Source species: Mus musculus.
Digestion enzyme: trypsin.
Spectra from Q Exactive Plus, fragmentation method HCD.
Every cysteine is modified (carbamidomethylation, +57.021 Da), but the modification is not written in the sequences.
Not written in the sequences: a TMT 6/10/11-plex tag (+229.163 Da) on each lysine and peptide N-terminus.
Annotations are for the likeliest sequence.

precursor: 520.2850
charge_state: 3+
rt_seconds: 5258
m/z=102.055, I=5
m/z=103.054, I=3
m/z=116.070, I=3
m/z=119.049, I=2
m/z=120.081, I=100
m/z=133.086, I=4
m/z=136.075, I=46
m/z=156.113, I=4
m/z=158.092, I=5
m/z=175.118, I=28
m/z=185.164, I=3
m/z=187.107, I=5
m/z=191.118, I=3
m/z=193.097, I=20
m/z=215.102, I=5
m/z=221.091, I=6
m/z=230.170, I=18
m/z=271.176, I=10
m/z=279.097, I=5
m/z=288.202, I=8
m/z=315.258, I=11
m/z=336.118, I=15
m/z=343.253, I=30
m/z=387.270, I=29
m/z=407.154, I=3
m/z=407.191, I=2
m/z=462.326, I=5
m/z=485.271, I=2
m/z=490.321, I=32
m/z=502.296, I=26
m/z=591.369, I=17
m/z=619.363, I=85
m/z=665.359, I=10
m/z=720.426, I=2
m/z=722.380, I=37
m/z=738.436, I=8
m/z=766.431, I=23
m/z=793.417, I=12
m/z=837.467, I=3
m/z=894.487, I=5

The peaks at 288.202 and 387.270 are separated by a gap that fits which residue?
With a residue mass of 99.068, valine (V) matches the gap of 99.068.

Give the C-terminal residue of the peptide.
Arginine [R].

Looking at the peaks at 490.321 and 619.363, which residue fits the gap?
Here the gap is 129.042, a match for glutamate (E) with its residue mass of 129.043.

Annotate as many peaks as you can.
y1 +R: 175.118
y2 +L: 288.202
y3 +V: 387.270
y4 +D: 502.296
y5 +Y: 665.359
y6 +G: 722.380
y7 +A: 793.417
b1 +L: 343.253
b2 +F: 490.321
b3 +E: 619.363
b4 +F: 766.431
b5 +A: 837.467
b6 +G: 894.487
y1-NH3: 158.092
y2-NH3: 271.176
y4-NH3: 485.271
a1: 315.258
a2: 462.326
a3: 591.369
a4: 738.436
internal-DV-CO: 187.107
internal-GY-CO: 193.097
internal-DV: 215.102
internal-GY: 221.091
internal-YD: 279.097
internal-GYD: 336.118
internal-AGYD: 407.154
immonium E: 102.055
immonium F: 120.081
immonium Y: 136.075
whole tag: 230.170

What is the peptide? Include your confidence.
LFEFAGYDVLR, firm, 99%

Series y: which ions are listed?
y1, y2, y3, y4, y5, y6 and y7.